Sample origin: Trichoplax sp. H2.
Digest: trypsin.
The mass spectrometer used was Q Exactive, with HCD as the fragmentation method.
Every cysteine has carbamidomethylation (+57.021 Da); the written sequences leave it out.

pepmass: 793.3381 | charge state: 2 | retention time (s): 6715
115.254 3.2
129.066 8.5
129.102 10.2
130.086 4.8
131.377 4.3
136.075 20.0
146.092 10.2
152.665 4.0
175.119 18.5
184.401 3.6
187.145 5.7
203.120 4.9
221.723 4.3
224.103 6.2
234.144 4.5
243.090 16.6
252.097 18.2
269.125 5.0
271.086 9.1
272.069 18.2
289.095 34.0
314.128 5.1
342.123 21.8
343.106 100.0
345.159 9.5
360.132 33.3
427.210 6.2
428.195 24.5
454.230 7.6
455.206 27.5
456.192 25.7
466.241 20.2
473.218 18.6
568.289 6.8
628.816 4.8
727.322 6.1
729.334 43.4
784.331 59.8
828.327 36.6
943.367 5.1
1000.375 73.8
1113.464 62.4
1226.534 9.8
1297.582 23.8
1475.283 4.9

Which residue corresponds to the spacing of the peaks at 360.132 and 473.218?
The spacing of 113.086 matches leucine or isoleucine (L/I), whose residue mass is 113.084.

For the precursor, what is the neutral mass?
That works out to 1584.662 Da: (m/z − 1.00728) × 2.

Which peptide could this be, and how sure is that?
QCAIIGDCSDYQR
Reliability: secure

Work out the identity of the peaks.
175.119 (y1) | 466.241 (y3) | 828.327 (y6) | 943.367 (y7) | 1000.375 (y8) | 1113.464 (y9) | 1226.534 (y10) | 1297.582 (y11) | 289.095 (b2) | 360.132 (b3) | 473.218 (b4) | 271.086 (b2-H2O) | 272.069 (b2-NH3) | 342.123 (b3-H2O) | 343.106 (b3-NH3) | 455.206 (b4-H2O) | 456.192 (b4-NH3) | 568.289 (b5-H2O) | 784.331 (precursor-H2O 2+) | 345.159 (internal-CAI) | 136.075 (imm Y)

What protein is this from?
Nesprin-1 (TRIADDRAFT_62826, B3SF03, Trichoplax adhaerens), residues 336 to 348.

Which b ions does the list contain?
b2, b3 and b4.

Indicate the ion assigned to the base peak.
The peak at m/z 343.106 is b3-NH3: the first 3 residues (QCA), charge 1+ after loss of ammonia.

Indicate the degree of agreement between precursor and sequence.
Theory gives m/z 793.3403; the error is then -2.8 ppm.